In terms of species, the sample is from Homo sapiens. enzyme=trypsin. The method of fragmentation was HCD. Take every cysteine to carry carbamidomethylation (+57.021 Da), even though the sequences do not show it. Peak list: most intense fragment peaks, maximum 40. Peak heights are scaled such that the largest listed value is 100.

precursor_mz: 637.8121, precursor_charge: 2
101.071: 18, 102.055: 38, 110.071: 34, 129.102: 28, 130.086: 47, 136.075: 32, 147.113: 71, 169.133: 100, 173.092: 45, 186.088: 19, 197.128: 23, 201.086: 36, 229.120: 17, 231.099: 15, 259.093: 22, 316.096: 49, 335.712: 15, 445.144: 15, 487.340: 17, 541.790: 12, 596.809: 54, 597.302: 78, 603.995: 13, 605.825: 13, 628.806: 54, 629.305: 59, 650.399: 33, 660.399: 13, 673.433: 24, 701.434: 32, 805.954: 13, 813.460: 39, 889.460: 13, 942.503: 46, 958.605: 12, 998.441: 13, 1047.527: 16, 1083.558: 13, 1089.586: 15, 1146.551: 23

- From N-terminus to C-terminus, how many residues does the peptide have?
  The peptide is 10 residues long.

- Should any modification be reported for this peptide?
  Yes (oxidation on M3).

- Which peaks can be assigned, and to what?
  y1 +K = 147.113, y4 +RAL = 487.340, y5 +Y = 650.399, y6 +Y = 813.460, y7 +E = 942.503, y9 +GM[+15.9949] = 1146.551, b2 +QG = 186.088, y1-H2O = 129.102, y1-NH3 = 130.086, b3-NH3 = 316.096, b4-NH3 = 445.144, a1 = 101.071, parent-H2O++ = 628.806, parent-NH3++ = 629.305, imm E = 102.055, imm Y = 136.075

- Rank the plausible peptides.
  #1 QGM[+15.9949]EYYRALK (0.99)

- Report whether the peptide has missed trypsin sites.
  1: after R7.